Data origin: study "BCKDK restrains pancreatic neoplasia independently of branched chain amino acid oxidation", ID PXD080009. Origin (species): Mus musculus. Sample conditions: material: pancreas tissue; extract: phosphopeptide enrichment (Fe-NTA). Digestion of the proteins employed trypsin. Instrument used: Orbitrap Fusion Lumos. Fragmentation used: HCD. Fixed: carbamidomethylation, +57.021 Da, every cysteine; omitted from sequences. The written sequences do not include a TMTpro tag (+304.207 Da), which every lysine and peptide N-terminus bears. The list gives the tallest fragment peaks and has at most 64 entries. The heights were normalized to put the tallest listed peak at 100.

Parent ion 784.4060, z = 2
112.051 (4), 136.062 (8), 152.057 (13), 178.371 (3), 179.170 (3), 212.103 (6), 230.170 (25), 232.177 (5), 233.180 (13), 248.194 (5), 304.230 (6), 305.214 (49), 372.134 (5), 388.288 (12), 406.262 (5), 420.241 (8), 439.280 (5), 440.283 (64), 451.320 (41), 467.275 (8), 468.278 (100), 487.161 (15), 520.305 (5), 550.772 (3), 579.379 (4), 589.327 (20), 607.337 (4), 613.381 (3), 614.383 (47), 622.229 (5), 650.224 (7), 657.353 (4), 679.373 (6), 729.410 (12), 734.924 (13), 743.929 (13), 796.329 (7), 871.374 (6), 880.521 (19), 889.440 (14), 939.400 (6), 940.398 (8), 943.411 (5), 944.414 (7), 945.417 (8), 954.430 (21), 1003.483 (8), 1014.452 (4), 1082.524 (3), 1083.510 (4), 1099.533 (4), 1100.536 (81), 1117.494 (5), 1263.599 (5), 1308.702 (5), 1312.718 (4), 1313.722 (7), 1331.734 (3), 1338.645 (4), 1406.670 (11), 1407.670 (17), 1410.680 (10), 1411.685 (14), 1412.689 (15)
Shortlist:
  YPNCDYK, 0.99
Molecular formula: C58[13C]14H108N12[15N]4O20S
Theoretical neutral mass: 1566.7998 Da
Precursor error: -1.5 ppm
Share of listed intensity explained: 58%
Cleavages seen: 6 of 6
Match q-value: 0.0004
Order taken from the database: none
Assigned peaks: 212.103 = PN internal, 305.214 = intact tag, 372.134 = PNC internal, 440.283 = a1, 451.320 = y1, 468.278 = b1, 487.161 = PNCD internal, 550.772 = y6^2, 614.383 = y2, 650.224 = PNCDY internal, 679.373 = b3, 729.410 = y3, 889.440 = y4, 954.430 = b5, 1003.483 = y5, 1082.524 = y6-H2O, 1083.510 = y6-NH3, 1100.536 = y6, 1117.494 = b6